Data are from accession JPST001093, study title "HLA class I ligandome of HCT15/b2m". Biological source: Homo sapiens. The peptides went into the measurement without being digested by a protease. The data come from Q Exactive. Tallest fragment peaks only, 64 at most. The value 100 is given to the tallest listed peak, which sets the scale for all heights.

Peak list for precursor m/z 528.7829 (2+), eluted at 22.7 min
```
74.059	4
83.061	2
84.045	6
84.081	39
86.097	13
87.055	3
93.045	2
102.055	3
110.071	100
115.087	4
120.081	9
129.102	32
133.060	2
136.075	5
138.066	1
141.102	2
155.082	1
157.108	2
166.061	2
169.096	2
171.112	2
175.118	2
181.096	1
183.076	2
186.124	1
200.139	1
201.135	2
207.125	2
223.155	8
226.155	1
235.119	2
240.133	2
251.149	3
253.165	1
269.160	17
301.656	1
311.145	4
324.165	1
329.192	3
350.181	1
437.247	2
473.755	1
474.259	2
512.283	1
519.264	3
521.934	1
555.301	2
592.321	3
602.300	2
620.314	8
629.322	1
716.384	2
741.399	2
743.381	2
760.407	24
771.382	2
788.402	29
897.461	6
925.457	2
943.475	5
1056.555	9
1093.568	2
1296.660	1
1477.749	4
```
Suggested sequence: RYAQTPAHI
ID confidence: very high
Runners-up: none close
Modified residues: none
Mass error: +0.0 ppm
Matched intensity: 60%
Backbone bonds with an ion: 4 of 8
From protein: Ankyrin repeat domain-containing protein 10 (ANKRD10, Q9NXR5)
Taxon: Homo sapiens
Measured neutral mass: 1055.551 Da
Fragment annotation: {"imm H": 110.071, "b7": 788.402, "a7": 760.407, "y2": 269.160, "imm L/I": 86.097, "p": 1056.555, "b5": 620.314, "imm Q-17": 84.045, "a8": 897.461, "imm Y": 136.075, "imm T": 74.059, "a5": 592.321, "b4": 519.264, "y2-18": 251.149, "b8": 925.457, "int(PA)": 169.096, "int(PA-28)": 141.102, "b7-17": 771.382, "b5-18": 602.300, "y4": 437.247, "b5-18^2": 301.656, "b6-18^2": 350.181}